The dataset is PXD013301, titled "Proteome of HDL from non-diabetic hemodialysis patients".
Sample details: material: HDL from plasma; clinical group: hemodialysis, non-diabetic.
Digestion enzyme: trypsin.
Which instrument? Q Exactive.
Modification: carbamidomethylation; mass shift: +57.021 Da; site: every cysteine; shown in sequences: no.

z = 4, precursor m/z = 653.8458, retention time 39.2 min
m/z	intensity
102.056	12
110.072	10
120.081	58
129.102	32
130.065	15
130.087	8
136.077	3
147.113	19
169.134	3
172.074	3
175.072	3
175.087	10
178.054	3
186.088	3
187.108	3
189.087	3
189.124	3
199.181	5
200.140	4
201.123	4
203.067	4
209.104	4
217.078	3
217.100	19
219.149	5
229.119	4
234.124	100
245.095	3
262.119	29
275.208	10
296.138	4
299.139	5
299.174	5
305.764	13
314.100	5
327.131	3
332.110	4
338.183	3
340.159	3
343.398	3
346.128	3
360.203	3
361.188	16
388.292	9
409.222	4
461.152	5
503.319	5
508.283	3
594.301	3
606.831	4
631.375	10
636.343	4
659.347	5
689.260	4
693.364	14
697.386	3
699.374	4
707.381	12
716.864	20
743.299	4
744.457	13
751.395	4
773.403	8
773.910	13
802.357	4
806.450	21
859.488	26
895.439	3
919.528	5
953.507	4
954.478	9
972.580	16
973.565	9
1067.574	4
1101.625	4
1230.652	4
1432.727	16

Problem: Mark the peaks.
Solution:
- y1, 147.11
- y2, 275.21
- y3, 388.29
- y4, 503.32
- y5, 631.38
- y6, 744.46
- y7, 859.49
- y8, 972.58
- y9, 1101.63
- y10, 1230.65
- y11 2+, 659.35
- y12, 1432.73
- y12 2+, 716.86
- y13 2+, 773.40
- y20 3+, 751.40
- b2, 262.12
- b3, 361.19
- b9, 954.48
- b10, 1067.57
- y1-H2O, 129.10
- y1-NH3, 130.09
- y10-H2O 2+, 606.83
- b2-NH3, 245.10
- a2, 234.12
- internal N(deam)S-CO, 175.07
- internal AN, 186.09
- internal LN(deam)-CO, 201.12
- internal N(deam)S, 203.07
- internal LN(deam), 229.12
- internal ASH, 296.14
- internal IAN, 299.17
- internal N(deam)SE-H2O, 314.10
- internal N(deam)SE, 332.11
- internal SHI, 338.18
- internal ASHI, 409.22
- internal N(deam)SEE, 461.15
- Imm-E, 102.06
- Imm-H, 110.07
- Imm-F, 120.08
- y13 2+ isotope, 773.91

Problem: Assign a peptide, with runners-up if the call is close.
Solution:
  NFVASHIANILN(deam)SEELDIQDLKK (confidence 0.99)

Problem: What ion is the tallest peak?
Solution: At m/z 234.124: a2, corresponding to the first 2 residues (NF), charge 1+, minus CO.

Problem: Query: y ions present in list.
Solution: y1, y2, y3, y4, y5, y6, y7, y8, y9, y10, y11, y12, y13 and y20.

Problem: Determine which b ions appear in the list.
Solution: b2, b3, b9 and b10.